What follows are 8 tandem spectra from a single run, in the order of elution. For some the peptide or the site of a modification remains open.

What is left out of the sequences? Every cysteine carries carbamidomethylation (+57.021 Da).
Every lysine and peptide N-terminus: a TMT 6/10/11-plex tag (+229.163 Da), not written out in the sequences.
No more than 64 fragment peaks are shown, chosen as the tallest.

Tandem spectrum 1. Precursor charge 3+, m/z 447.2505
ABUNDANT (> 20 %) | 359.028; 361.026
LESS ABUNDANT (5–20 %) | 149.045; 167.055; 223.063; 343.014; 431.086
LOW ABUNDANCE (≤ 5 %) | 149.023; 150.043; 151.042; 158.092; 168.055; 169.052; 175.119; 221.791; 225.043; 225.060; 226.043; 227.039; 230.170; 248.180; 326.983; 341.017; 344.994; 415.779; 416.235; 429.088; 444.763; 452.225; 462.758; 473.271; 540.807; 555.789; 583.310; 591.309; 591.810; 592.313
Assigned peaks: 175.119 y1 | 452.225 y4 | 462.758 y6 2+ | 416.235 b2 | 444.763 b4 2+ | 473.271 b5 2+ | 583.310 b7 2+ | 158.092 y1-NH3 | 230.170 intact tag
Peptide: ADKDGYGR
Confidence: probable, 90%
Close rivals: n/a
Modifications: only the fixed ones; Bond coverage: 4 of 7; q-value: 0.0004; Order not shown by the fragments: A1-D2, K3-D4, Y6-G7

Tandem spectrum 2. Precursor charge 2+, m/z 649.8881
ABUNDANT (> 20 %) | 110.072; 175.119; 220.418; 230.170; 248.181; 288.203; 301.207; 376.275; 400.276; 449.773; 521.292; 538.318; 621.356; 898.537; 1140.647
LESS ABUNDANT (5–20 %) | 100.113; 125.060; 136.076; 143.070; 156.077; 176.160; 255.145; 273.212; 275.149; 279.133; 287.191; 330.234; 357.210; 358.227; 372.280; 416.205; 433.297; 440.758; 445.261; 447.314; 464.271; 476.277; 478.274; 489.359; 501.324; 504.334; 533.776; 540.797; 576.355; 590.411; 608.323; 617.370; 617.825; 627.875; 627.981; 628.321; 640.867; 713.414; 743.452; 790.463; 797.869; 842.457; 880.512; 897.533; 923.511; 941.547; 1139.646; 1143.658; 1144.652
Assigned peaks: 376.275 y1 | 489.359 y2 | 590.411 y3 | 941.547 y6 | 358.227 b1 | 445.261 b2 | 608.323 b3 | 923.511 b6 | 330.234 a1 | 136.076 Y immonium | 230.170 intact tag
Peptide: QSYTTIK
Confidence: probable, 90%
Close rivals: n/a
Modifications: only the fixed ones; Bond coverage: 6 of 6; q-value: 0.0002; Order not shown by the fragments: none

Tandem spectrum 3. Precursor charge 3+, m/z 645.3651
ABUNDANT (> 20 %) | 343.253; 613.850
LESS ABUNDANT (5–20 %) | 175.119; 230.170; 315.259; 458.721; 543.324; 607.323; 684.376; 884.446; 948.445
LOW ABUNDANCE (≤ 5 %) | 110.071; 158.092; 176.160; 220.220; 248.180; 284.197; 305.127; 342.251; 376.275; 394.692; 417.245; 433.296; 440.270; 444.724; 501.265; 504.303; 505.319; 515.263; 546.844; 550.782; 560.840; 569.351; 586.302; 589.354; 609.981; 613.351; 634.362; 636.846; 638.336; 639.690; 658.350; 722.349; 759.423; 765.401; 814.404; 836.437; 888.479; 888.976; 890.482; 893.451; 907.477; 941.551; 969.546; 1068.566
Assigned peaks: 175.119 y1 | 417.245 y3 | 814.404 y7 | 440.270 b3 2+ | 504.303 b4 2+ | 560.840 b5 2+ | 589.354 b6 2+ | 759.423 b9 2+ | 158.092 y1-NH3 | 639.690 p-NH3 3+ | 230.170 intact tag
Peptide: KYEQLGPQDIER
Confidence: probable, 90%
Close rivals: n/a
Modifications: only the fixed ones; Bond coverage: 6 of 11; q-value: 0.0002; Order not shown by the fragments: K1-E3, P7-D9, I10-E11

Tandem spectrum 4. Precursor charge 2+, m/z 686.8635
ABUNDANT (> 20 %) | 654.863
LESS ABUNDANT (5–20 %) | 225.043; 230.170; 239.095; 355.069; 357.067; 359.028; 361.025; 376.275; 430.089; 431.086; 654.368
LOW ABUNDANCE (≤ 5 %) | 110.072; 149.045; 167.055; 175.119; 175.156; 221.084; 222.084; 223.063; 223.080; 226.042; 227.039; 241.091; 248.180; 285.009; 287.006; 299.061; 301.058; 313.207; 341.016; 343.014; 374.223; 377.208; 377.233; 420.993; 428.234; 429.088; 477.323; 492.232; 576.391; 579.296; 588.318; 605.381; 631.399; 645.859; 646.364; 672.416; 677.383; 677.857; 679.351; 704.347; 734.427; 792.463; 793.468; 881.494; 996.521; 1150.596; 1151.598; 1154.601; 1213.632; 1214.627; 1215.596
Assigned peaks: 376.275 y1 | 477.323 y2 | 605.381 y4 | 734.427 y5 | 881.494 y6 | 996.521 y7 | 377.208 b1 | 492.232 b2 | 428.234 b2-CH4SO | 704.347 b4-CH4SO | 654.863 p-CH4SO 2+ | 677.857 p-H2O 2+ | 230.170 intact tag
Peptide: M[Oxidation]DFEGATK
Confidence: probable, 90%
Close rivals: n/a
Modifications: oxidation on M1; Bond coverage: 6 of 7; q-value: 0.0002; Order not shown by the fragments: G5-A6

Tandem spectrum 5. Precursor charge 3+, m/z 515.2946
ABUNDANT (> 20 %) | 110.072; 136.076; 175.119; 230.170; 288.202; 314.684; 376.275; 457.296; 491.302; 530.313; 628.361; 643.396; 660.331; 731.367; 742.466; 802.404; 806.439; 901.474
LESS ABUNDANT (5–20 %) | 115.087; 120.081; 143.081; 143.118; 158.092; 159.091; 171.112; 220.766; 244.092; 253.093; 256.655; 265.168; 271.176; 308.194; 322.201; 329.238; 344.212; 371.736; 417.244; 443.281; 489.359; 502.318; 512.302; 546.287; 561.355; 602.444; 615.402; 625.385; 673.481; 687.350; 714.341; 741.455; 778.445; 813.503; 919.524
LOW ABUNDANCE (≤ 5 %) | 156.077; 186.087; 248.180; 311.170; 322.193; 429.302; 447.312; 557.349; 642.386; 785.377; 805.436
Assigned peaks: 175.119 y1 | 288.202 y2 | 417.244 y3 | 546.287 y4 | 660.331 y5 | 731.367 y6 | 802.404 y7 | 901.474 y8 | 329.238 b1 | 443.281 b2 | 530.313 b3 | 643.396 b4 | 742.466 b5 | 813.503 b6 | 158.092 y1-NH3 | 271.176 y2-NH3 | 714.341 y6-NH3 | 785.377 y7-NH3 | 512.302 b3-H2O | 625.385 b4-H2O | 502.318 a3 | 615.402 a4 | 115.087 internal AA-CO | 143.081 internal AA | 143.118 internal VA-CO | 171.112 internal VA | 186.087 internal AN | 244.092 internal NE | 230.170 intact tag
Peptide: VNSLVAANEELR
Confidence: confident, 99%
Close rivals: n/a
Modifications: only the fixed ones; Bond coverage: 11 of 11; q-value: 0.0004; Order not shown by the fragments: none

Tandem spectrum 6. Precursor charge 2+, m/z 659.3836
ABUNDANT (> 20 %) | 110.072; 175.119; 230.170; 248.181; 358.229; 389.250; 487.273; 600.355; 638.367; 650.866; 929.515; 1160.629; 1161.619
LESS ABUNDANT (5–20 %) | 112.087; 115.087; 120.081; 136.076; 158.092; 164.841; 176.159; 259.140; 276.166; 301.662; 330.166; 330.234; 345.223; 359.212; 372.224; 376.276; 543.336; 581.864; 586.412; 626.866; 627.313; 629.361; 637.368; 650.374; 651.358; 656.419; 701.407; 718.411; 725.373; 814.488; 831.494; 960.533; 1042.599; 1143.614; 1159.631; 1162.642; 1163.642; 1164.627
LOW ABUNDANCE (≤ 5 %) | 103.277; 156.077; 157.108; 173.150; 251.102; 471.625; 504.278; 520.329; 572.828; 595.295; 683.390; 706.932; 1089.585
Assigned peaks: 175.119 y1 | 276.166 y2 | 389.250 y3 | 504.278 y4 | 718.411 y6 | 831.494 y7 | 960.533 y8 | 358.229 b1 | 487.273 b2 | 600.355 b3 | 701.407 b4 | 814.488 b5 | 929.515 b6 | 1042.599 b7 | 157.108 y1-H2O | 158.092 y1-NH3 | 259.140 y2-NH3 | 372.224 y3-NH3 | 683.390 b4-H2O | 330.234 a1 | 650.374 p-H2O 2+ | 650.866 p-NH3 2+ | 330.166 internal TLD | 112.087 R-NH3 immonium | 230.170 intact tag
Peptide: QEITLDLTR
Confidence: confident, 99%
Close rivals: n/a
Modifications: only the fixed ones; Bond coverage: 8 of 8; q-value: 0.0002; Order not shown by the fragments: none

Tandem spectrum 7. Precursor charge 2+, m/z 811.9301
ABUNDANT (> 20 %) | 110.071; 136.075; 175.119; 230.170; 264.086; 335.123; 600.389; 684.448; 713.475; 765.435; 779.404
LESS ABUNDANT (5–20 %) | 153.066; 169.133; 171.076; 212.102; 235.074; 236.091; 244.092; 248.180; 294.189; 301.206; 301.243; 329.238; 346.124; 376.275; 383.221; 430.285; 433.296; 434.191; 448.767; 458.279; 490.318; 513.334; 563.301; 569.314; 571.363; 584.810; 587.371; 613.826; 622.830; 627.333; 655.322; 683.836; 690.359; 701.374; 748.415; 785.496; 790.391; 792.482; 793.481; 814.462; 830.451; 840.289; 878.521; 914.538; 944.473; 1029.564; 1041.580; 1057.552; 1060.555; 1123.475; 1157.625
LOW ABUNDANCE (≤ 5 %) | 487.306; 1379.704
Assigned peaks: 175.119 y1 | 1060.555 y12 | 301.206 b1 | 563.301 b3 | 230.170 intact tag
Peptide: AFDSAMVLGAGGAAR
Confidence: possible, 60%
Close rivals: something else (possible, 40%)

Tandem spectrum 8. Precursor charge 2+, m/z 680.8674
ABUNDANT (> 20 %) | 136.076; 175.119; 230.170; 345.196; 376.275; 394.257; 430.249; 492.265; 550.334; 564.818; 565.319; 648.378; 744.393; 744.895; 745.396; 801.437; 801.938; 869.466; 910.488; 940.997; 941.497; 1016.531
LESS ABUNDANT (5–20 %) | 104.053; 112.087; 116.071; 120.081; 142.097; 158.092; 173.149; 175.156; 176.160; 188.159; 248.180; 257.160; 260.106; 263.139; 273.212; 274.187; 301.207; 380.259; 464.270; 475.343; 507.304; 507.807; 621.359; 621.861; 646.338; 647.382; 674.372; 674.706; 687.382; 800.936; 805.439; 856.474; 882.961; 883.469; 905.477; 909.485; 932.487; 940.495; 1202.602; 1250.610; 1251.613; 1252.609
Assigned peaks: 175.119 y1 | 869.466 y8 | 1016.531 y9 | 345.196 b1 | 492.265 b2 | 646.338 b4 | 856.474 b6 | 158.092 y1-NH3 | 464.270 a2 | 112.087 R-NH3 immonium | 120.081 F immonium | 230.170 intact tag
Peptide: DFPGPLCLGR
Confidence: confident, 99%
Close rivals: n/a
Modifications: only the fixed ones; Bond coverage: 5 of 9; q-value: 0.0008; Order not shown by the fragments: P3-G4, P5-L6, C7-G9

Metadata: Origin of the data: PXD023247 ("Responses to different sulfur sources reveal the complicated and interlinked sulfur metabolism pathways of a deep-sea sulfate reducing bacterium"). The sample originates from Oceanidesulfovibrio marinus. The sample: run type: fraction series; strain: CS1; material: cells. Cleavage enzyme: trypsin. Tandem mass spectra were obtained on Q Exactive Plus by means of HCD fragmentation.